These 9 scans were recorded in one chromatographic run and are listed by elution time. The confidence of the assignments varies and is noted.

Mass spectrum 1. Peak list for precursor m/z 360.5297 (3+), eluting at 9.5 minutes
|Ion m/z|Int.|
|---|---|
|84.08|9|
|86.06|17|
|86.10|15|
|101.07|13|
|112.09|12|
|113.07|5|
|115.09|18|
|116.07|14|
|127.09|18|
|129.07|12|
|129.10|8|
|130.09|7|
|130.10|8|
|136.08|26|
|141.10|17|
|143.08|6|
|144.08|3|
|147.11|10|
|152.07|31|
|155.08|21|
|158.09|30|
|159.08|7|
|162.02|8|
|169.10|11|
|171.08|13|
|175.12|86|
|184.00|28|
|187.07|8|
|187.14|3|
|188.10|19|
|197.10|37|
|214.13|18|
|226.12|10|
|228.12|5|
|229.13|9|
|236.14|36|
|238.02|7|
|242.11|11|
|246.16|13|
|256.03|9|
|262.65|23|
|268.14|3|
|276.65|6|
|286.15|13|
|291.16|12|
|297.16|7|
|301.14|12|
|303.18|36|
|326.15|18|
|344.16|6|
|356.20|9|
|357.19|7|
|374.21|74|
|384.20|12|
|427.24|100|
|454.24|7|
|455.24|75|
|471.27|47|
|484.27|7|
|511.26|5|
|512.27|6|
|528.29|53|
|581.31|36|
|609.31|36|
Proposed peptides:
1) GRP(+15.99)GAPGPAGAR - 0.40
Ions assigned: internal GA-CO at 101.07, imm R-NH3 at 112.09, internal PG-CO at 127.09, internal GA at 129.07, internal AP-CO at 141.10, internal P(+15.99)G-CO at 143.08, internal PG at 155.08, y1-NH3+ at 158.09, internal AP at 169.10, internal P(+15.99)G at 171.08, y1+ at 175.12, b2-NH3+ at 197.10, b2+ at 214.13, internal GAP at 226.12, b5++ at 228.12, y2-NH3+ at 229.13, y5++ at 236.14, internal P(+15.99)GA at 242.11, y2+ at 246.16, b6++ at 276.65, y3-NH3+ at 286.15, internal PAGA at 297.16, y3+ at 303.18, y4-H2O+ at 356.20, y4-NH3+ at 357.19, y4+ at 374.21, b4+ at 384.20, a5+ at 427.24, y5-NH3+ at 454.24, b5+ at 455.24, y5+ at 471.27, y6-NH3+ at 511.26, y6+ at 528.29, a7+ at 581.31, b7+ at 609.31

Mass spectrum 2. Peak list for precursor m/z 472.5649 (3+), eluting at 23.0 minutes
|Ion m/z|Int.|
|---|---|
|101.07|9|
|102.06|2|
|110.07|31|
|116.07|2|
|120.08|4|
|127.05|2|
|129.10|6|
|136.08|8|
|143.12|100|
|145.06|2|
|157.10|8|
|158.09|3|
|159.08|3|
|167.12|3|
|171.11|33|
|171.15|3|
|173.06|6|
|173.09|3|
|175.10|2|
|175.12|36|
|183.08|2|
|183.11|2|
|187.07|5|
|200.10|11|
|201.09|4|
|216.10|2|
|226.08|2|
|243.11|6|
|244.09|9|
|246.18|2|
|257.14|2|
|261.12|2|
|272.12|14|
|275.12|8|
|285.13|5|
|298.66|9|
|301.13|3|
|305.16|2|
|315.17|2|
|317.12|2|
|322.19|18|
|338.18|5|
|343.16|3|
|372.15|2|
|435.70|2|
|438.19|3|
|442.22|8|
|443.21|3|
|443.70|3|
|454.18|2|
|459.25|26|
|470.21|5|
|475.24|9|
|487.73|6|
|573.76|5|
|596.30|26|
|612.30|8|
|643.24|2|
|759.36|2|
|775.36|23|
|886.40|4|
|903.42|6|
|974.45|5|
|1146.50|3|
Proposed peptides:
1) AVVGDAQYH(+15.99)HFR - 0.45
Ions assigned: imm Q at 101.07, imm H at 110.07, imm F at 120.08, internal VG-CO at 129.10, imm Y at 136.08, a2+ at 143.12, internal GD-CO at 145.06, internal VG at 157.10, y1-NH3+ at 158.09, internal DA-CO at 159.08, b2+ at 171.11, internal GD at 173.06, y1+ at 175.12, internal DA at 187.07, internal AQ at 200.10, internal GDA at 244.09, internal HF-CO at 257.14, internal VGD at 272.12, internal HF at 285.13, y2-NH3+ at 305.16, internal YH(+15.99) at 317.12, y2+ at 322.19, internal VGDA at 343.16, internal GDAQ at 372.15, internal H(+15.99)HF at 438.19, y3-NH3+ at 442.22, y6-NH3++ at 443.70, internal YH(+15.99)H at 454.18, y3+ at 459.25, b9-H2O++ at 470.21, y7++ at 487.73, y9++ at 573.76, y4+ at 612.30, y5+ at 775.36, y6-NH3+ at 886.40, y6+ at 903.42, y7+ at 974.45, y9+ at 1146.50

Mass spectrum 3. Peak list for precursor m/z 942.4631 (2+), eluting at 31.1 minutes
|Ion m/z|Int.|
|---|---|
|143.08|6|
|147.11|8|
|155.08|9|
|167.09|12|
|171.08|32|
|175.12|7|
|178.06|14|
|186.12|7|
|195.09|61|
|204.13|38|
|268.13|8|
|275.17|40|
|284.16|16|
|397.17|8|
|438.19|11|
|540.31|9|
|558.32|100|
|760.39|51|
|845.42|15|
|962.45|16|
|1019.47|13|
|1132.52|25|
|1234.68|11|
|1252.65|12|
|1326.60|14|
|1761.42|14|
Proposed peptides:
1) GHP(+15.99)GPP(+15.99)GPP(+15.99)GEQGLP(+15.99)GLAGK - 0.35
Ions assigned: internal P(+15.99)G-CO at 143.08, y1+ at 147.11, internal GP at 155.08, a2+ at 167.09, internal P(+15.99)G at 171.08, y2-H2O+ at 186.12, b2+ at 195.09, y2+ at 204.13, internal P(+15.99)GP at 268.13, y3+ at 275.17, internal GLP(+15.99) at 284.16, internal PP(+15.99)GE at 397.17, internal P(+15.99)GPP(+15.99)G at 438.19, y6+ at 558.32, y16++ at 760.39, y18++ at 845.42, y13+ at 1252.65, b14+ at 1326.60

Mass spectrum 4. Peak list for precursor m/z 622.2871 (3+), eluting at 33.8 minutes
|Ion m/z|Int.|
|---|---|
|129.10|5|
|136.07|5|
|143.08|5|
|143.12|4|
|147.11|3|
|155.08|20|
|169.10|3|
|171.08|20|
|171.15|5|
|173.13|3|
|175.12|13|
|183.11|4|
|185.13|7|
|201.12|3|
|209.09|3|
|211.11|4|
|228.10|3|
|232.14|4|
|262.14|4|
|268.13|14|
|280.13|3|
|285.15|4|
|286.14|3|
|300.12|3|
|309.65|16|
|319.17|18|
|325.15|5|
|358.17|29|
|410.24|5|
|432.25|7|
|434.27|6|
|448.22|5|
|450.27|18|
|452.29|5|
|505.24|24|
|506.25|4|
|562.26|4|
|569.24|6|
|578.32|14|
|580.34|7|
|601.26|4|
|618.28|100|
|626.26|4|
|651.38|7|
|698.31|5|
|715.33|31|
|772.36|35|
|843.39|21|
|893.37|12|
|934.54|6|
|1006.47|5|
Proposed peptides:
1) GPP(+15.99)GPM(+15.99)GP(+15.99)P(+15.99)GLAGPP(+15.99)GESGR - 0.45
2) GPP(+15.99)GP(+15.99)MGP(+15.99)P(+15.99)GLAGPP(+15.99)GESGR - 0.20
Ions assigned, taking the likeliest candidate: internal P(+15.99)G-CO at 143.08, b2+ at 155.08, internal P(+15.99)G at 171.08, y1+ at 175.12, internal PP(+15.99)-CO at 183.11, internal LA at 185.13, internal PP(+15.99) at 211.11, y2+ at 232.14, b3+ at 268.13, internal P(+15.99)GE at 300.12, y6++ at 309.65, y3+ at 319.17, b4+ at 325.15, y7++ at 358.17, y5+ at 505.24, b7-CH4SO+ at 562.26, y6-NH3+ at 601.26, y6+ at 618.28, b7+ at 626.26, y7-NH3+ at 698.31, y7+ at 715.33, y8+ at 772.36, y9+ at 843.39

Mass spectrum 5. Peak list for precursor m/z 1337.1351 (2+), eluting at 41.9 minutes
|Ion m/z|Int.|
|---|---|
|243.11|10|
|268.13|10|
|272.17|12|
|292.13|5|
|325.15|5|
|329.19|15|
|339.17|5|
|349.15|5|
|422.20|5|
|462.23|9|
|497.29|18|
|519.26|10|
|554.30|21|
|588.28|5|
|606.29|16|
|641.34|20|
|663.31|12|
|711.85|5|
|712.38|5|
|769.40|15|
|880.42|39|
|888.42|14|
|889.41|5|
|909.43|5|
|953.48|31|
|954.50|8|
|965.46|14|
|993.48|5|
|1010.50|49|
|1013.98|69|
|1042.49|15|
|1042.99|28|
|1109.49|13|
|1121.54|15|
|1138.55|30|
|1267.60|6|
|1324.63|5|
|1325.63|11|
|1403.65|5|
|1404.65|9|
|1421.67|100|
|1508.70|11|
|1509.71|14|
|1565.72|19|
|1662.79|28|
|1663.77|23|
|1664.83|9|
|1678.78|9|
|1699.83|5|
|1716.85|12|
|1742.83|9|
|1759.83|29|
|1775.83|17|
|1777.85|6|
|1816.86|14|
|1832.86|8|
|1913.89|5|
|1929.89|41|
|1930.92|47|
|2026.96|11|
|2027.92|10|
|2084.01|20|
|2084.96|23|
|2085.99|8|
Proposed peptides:
1) GFSGLQGPPGPP(+15.99)GSPGEQGPSGASGPAGPR - 0.50
2) GFSGLQGPP(+15.99)GPPGSPGEQGPSGASGPAGPR - 0.20
Ions assigned, taking the likeliest candidate: internal GPP(+15.99) at 268.13, y2+ at 272.17, b3+ at 292.13, internal GPP(+15.99)G at 325.15, y3+ at 329.19, b4+ at 349.15, internal PGPP(+15.99)G at 422.20, b5+ at 462.23, y5+ at 497.29, internal PPGPP(+15.99)G at 519.26, y6+ at 554.30, y7+ at 641.34, y8+ at 712.38, y9+ at 769.40, y20++ at 888.42, y11+ at 953.48, y22++ at 965.46, y12-NH3+ at 993.48, y12+ at 1010.50, y23++ at 1013.98, y24++ at 1042.49, y24++ isotope at 1042.99, y13-NH3+ at 1121.54, y13+ at 1138.55, y14+ at 1267.60, y15+ at 1324.63, y16-H2O+ at 1403.65, y16-NH3+ at 1404.65, y16+ at 1421.67, y17+ at 1508.70, y17+ isotope at 1509.71, y18+ at 1565.72, b18+ at 1663.77, y19+ at 1678.78, y20+ at 1775.83, y21+ at 1832.86, y22+ at 1929.89, y23+ at 2026.96

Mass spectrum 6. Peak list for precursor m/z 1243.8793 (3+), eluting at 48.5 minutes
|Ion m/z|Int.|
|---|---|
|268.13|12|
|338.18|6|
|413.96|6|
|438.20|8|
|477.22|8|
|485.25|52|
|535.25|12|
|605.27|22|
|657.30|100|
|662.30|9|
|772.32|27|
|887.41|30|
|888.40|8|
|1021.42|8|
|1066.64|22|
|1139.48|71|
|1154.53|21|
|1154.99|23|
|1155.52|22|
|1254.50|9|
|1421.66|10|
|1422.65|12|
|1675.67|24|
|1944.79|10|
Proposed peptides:
1) GPQGHQGPAGPP(+15.99)GP(+15.99)PGP(+15.99)PGPP(+15.99)GVSGGGYDFGYDGDFYR - 0.10
2) GPQGHQGPAGP(+15.99)PGPP(+15.99)GP(+15.99)PGPP(+15.99)GVSGGGYDFGYDGDFYR - 0.10
3) GPQGHQGPAGP(+15.99)PGP(+15.99)PGPP(+15.99)GPP(+15.99)GVSGGGYDFGYDGDFYR - 0.10
Ions assigned, taking the likeliest candidate: internal GPP(+15.99) at 268.13, y2+ at 338.18, internal P(+15.99)GP(+15.99)PG at 438.20, b5+ at 477.22, y3+ at 485.25, internal PP(+15.99)GP(+15.99)PG at 535.25, b6+ at 605.27, y5+ at 657.30, b7+ at 662.30, y6+ at 772.32, b10+ at 887.41, y19++ at 1021.42, y9+ at 1139.48, b13+ at 1154.53, y22++ at 1154.99, y10+ at 1254.50, b16+ at 1421.66, y15+ at 1675.67, y18+ at 1944.79

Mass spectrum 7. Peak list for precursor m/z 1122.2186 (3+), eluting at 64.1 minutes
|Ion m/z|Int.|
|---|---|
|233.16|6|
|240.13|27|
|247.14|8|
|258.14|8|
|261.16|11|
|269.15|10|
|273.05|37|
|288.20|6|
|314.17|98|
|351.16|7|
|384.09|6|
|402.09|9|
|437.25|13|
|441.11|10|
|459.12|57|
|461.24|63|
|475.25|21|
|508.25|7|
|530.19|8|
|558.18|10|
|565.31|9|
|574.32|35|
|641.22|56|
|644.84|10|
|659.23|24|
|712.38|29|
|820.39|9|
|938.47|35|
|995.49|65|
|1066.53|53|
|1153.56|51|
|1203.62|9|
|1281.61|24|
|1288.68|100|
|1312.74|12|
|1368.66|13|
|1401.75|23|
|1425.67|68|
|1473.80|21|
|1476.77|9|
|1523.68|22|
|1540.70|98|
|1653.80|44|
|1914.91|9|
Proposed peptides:
1) C(+39.99)EEGVTVTTPSLSGAGSYLALPALTNTHHELR - 0.40
Ions assigned: internal GVT-H2O at 240.13, internal GVT at 258.14, b2+ at 273.05, y2+ at 288.20, b3-H2O+ at 384.09, b3+ at 402.09, b4-H2O+ at 441.11, b4+ at 459.12, a5+ at 530.19, b5+ at 558.18, b6-H2O+ at 641.22, y11++ at 644.84, b6+ at 659.23, y11+ at 1288.68, y12+ at 1401.75

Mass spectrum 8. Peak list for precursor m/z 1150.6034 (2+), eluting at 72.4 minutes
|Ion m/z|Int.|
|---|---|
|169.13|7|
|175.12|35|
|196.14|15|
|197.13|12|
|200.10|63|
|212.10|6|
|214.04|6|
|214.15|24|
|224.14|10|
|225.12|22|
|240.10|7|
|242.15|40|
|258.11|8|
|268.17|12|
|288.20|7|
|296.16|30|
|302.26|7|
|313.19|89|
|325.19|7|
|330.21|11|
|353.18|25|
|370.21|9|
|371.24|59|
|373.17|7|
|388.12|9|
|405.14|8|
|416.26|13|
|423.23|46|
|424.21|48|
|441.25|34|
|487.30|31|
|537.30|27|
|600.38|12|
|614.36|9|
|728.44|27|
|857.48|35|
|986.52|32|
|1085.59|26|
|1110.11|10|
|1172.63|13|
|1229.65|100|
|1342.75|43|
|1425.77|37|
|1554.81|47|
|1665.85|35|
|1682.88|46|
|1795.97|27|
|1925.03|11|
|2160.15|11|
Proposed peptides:
1) QLAQIQEM(+15.99)IGSVEEQLAQLR - 0.99
Molecular formula: C97H166N28O34S; Share of listed intensity explained: 77%; Backbone bonds with an ion: 15 of 19
Ions assigned: y1+ at 175.12, internal AQ at 200.10, a2+ at 214.15, b2-H2O+ at 224.14, b2-NH3+ at 225.12, internal QE-H2O at 240.10, b2+ at 242.15, internal QE at 258.11, y2+ at 288.20, b3-NH3+ at 296.16, b3+ at 313.19, internal QIQ at 370.21, internal QEM(+15.99) at 405.14, y3+ at 416.26, b4-H2O+ at 423.23, b4-NH3+ at 424.21, b4+ at 441.25, y4+ at 487.30, b5-NH3+ at 537.30, y5+ at 600.38, y6+ at 728.44, y7+ at 857.48, y8+ at 986.52, y9+ at 1085.59, y10+ at 1172.63, y11+ at 1229.65, y12+ at 1342.75, y13-CH4SO+ at 1425.77, y14-CH4SO+ at 1554.81, y15-CH4SO+ at 1682.88

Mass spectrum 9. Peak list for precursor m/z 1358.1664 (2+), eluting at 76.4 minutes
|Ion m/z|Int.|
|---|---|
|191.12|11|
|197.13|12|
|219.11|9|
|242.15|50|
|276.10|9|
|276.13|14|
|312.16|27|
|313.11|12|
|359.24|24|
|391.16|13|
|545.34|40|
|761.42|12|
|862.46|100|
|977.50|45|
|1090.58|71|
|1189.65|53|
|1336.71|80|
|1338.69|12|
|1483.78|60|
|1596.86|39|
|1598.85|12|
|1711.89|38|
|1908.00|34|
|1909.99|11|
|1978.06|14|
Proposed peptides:
1) AVAFQDC(+57.02)P(+15.99)VDLFFVLDTSESVALR - 0.45
Ions assigned: internal AF-CO at 191.12, internal AF at 219.11, b3+ at 242.15, internal FQ at 276.13, y3+ at 359.24, internal FQD at 391.16, y5+ at 545.34, y7+ at 761.42, y8+ at 862.46, y9+ at 977.50, y10+ at 1090.58, y11+ at 1189.65, y12+ at 1336.71, y13+ at 1483.78, y14+ at 1596.86, y15+ at 1711.89

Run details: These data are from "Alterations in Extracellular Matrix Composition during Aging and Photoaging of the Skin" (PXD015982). Organism of origin: Homo sapiens. Recorded for this sample: material: skin, inner arm (sun-protected). The proteins were cleaved with trypsin. The mass spectrometer used for acquisition was LTQ Orbitrap Velos.